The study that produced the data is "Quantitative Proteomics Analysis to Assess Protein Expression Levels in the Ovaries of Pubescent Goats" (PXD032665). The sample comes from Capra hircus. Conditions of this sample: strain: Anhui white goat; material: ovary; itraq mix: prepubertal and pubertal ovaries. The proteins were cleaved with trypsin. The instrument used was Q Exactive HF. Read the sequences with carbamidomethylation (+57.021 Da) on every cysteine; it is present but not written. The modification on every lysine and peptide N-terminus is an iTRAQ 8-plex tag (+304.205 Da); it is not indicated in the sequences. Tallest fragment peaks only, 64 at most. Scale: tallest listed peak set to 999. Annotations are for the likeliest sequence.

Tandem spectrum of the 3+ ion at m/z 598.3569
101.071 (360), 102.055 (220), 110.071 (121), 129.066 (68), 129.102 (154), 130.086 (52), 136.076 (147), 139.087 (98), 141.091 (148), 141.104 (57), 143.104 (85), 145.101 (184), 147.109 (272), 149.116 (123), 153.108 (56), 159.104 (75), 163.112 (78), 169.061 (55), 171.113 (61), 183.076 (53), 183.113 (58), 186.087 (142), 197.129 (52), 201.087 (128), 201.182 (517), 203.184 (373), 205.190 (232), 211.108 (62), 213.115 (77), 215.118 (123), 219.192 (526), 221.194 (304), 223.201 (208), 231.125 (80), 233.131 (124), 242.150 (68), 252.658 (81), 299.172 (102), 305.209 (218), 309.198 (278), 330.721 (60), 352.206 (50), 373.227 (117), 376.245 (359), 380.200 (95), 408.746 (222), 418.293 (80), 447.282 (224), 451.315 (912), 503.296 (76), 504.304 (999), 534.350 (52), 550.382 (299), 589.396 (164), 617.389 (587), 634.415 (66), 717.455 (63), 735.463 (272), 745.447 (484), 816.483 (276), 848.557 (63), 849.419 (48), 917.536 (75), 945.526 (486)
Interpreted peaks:
y1 451.315
y2 550.382
y4 735.463
b1 376.245
b2 447.282
b3 504.304
b4 617.389
b5 745.447
b6 816.483
b7 945.526
y4-H2O 717.455
a4 589.396
a7 917.536
AG internal 129.066
GL internal 171.113
AE-H2O internal 183.076
GQ internal 186.087
AE internal 201.087
LQ internal 242.150
GLQ internal 299.172
immonium Q 101.071
immonium E 102.055
cleaved tag 305.209
Best candidate: AAGLQAEIGQVK (0.99)
Precursor error: -10.0 ppm; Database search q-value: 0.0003; Species: Capra hircus; Observed mass: 1792.049 Da; Residues whose order the peaks leave open: G9-Q10